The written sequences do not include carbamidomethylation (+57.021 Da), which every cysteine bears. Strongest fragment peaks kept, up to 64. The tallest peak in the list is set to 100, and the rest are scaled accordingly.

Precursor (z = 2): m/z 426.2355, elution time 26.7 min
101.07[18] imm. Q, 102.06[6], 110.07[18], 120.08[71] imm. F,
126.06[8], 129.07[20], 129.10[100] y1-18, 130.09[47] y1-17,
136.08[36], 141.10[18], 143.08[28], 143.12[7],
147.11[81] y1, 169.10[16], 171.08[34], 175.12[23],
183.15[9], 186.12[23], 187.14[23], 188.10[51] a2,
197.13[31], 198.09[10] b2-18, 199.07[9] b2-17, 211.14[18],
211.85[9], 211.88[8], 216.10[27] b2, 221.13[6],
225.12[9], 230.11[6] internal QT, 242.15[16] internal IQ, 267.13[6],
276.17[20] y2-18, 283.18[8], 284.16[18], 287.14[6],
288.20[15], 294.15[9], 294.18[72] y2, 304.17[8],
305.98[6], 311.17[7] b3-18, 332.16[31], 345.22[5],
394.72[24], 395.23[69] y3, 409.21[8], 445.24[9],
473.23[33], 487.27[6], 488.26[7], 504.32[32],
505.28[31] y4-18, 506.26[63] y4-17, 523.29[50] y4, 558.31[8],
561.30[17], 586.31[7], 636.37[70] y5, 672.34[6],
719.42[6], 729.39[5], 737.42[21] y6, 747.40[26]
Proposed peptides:
- NTIQTFK (prob. 0.99)
Elemental formula: C38H62N10O12
Precursor error: +1.9 ppm
Matched intensity: 56%
Cleavages seen: 6 of 6
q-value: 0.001
From protein: 3-methyl-2-oxobutanoate hydroxymethyltransferase (panB, Q18C32)
Location: 3-9
Precursor neutral mass: 850.456 Da
Order not fixed by the main ion series: none

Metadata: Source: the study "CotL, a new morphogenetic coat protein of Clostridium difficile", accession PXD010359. Species of origin: Clostridioides difficile 630. The sample: strain: 630; material: spores; extract: total spore proteins, urea 8 M. Digestion: trypsin. Instrument: Q Exactive HF, HCD.